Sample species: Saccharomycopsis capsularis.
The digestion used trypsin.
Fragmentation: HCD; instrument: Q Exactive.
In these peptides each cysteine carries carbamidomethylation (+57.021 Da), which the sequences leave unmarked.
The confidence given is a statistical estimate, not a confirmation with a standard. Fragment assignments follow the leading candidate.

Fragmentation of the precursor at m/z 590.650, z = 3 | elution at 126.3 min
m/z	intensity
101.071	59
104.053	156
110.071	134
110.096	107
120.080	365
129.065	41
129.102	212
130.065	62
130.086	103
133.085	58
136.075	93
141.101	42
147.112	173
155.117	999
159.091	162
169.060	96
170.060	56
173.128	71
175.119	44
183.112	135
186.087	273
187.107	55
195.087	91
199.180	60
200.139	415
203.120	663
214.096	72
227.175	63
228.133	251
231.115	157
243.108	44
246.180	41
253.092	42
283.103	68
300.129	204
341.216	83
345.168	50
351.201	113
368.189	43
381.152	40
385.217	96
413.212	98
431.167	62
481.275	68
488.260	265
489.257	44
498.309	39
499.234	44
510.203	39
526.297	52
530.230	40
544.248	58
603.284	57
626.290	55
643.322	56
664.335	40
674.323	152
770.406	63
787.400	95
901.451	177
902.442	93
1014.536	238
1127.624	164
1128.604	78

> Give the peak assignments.
147.112 -> y1, 351.201 -> y3, 488.260 -> y4, 603.284 -> y5, 674.323 -> y6, 787.400 -> y7, 901.451 -> y8, 1014.536 -> y9, 1127.624 -> y10, 770.406 -> y14^2, 231.115 -> b2, 530.230 -> b5, 643.322 -> b6, 129.102 -> y1-18, 130.086 -> y1-17, 626.290 -> b6-17, 203.120 -> a2, 300.129 -> internal GQN, 341.216 -> internal NLI, 381.152 -> internal ADHG, 413.212 -> internal GQNL, 431.167 -> internal MGQN, 101.071 -> Imm-Q, 104.053 -> Imm-M, 110.071 -> Imm-H, 120.080 -> Imm-F

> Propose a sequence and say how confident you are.
1) VMGQNLILNIADHGFK, probability 99%